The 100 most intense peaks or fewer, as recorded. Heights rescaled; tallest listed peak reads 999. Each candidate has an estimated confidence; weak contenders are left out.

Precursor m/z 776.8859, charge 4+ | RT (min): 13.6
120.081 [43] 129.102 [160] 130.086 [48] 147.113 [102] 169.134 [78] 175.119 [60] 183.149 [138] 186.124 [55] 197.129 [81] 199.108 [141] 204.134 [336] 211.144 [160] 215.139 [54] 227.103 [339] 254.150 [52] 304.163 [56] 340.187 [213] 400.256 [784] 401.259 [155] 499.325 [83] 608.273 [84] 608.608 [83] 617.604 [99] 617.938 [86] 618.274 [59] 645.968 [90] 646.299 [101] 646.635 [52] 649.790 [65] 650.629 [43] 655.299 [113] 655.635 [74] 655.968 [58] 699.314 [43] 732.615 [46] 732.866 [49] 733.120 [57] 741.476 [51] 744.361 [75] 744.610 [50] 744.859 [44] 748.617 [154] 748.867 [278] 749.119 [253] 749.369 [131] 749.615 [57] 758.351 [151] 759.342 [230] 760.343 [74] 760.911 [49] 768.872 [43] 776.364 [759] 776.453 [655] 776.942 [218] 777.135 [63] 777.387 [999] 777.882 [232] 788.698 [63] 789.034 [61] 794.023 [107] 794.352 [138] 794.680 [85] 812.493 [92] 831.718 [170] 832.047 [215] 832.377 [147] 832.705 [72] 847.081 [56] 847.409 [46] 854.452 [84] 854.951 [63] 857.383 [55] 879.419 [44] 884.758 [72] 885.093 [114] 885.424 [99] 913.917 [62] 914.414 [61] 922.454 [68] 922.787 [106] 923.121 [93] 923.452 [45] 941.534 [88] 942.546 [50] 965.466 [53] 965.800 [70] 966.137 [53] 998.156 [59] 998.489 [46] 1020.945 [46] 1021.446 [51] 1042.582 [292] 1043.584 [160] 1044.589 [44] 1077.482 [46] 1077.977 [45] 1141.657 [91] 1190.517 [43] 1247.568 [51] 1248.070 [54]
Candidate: IPEINSSDM(ox)SAHVTSPSGHVTEAEIVPVGK
Conf.: 99%
Next best: nothing close
PTMs: oxidation on M9 | Calculated mass: 3103.5132 Da | Neutral mass: 3103.514 Da | Stretches of unproven order: N5-H12, T14-G18, P27-V28
Peak assignments:
| m/z | ion |
|---|---|
| 147.113 | y1 |
| 204.134 | y2 |
| 400.256 | y4 |
| 499.325 | y5 |
| 812.493 | y8 |
| 941.534 | y9 |
| 1042.582 | y10 |
| 1141.657 | y11 |
| 854.452 | y17 2+ |
| 884.758 | y26 3+ |
| 922.454 | y27 3+ |
| 965.466 | y28 3+ |
| 748.617 | y29 4+ |
| 211.144 | b2 |
| 340.187 | b3 |
| 649.790 | b12 2+ |
| 913.917 | b18 2+ |
| 655.299 | b19 3+ |
| 788.698 | b23 3+ |
| 831.718 | b24 3+ |
| 129.102 | y1-H2O |
| 130.086 | y1-NH3 |
| 186.124 | y2-H2O |
| 183.149 | a2 |
| 169.134 | int VP-CO |
| 197.129 | int VP |
| 199.108 | int PE-CO |
| 227.103 | int PE |
| 254.150 | int PVG |
| 401.259 | y4 isotope |
| 655.635 | b19 3+ isotope |
| 655.968 | b19 3+ 2nd isotope |
| 748.867 | y29 4+ isotope |
| 749.119 | y29 4+ 2nd isotope |
| 749.369 | y29 4+ 3rd isotope |
| 789.034 | b23 3+ isotope |
| 832.047 | b24 3+ isotope |
| 832.377 | b24 3+ 2nd isotope |
| 832.705 | b24 3+ 3rd isotope |
| 854.951 | y17 2+ isotope |
| 885.093 | y26 3+ isotope |
| 885.424 | y26 3+ 2nd isotope |
| 914.414 | b18 2+ isotope |
| 922.787 | y27 3+ isotope |
| 923.121 | y27 3+ 2nd isotope |
| 923.452 | y27 3+ 3rd isotope |
| 942.546 | y9 isotope |
| 965.800 | y28 3+ isotope |
| 966.137 | y28 3+ 2nd isotope |
| 1043.584 | y10 isotope |
| 1044.589 | y10 2nd isotope |

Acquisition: The sample: strain: H9c2. The proteins were cleaved with trypsin. Spectra were acquired by HCD fragmentation.